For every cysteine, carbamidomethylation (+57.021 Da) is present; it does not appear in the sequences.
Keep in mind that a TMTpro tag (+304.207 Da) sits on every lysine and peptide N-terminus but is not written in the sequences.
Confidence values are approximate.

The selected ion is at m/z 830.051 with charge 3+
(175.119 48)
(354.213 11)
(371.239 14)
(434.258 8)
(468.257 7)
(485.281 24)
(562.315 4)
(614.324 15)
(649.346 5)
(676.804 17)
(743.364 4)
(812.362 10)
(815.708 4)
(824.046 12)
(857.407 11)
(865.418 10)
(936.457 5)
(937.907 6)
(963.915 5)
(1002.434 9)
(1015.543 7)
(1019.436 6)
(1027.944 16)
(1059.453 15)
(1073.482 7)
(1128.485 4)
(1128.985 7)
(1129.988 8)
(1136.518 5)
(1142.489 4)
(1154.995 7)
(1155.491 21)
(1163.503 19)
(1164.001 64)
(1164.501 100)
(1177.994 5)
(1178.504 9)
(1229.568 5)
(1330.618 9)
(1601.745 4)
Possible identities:
- EQSSEAAETGVSENEENPVR and a sodium ion in place of a proton (+21.982 Da), position not fixed by the fragments: strong
Organism: Homo sapiens
Peaks accounted for: 175.119 = y1, 371.239 = y3, 485.281 = y4, 614.324 = y5, 743.364 = y6, 857.407 = y7, 1073.482 = y9, 1229.568 = y11, 1330.618 = y12, 812.362 = y15 2+, 963.915 = y18 2+, 1027.944 = y19 2+, 434.258 = b1, 562.315 = b2, 649.346 = b3, 865.418 = b5, 936.457 = b6, 354.213 = y3-NH3, 468.257 = y4-NH3, 1019.436 = y19-NH3 2+, 824.046 = p-H2O 3+

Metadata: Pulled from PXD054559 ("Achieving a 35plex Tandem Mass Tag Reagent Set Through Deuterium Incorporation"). The sample was taken from Homo sapiens. Recorded for this sample: material: cells. The sample was digested using trypsin. Fragmentation: HCD.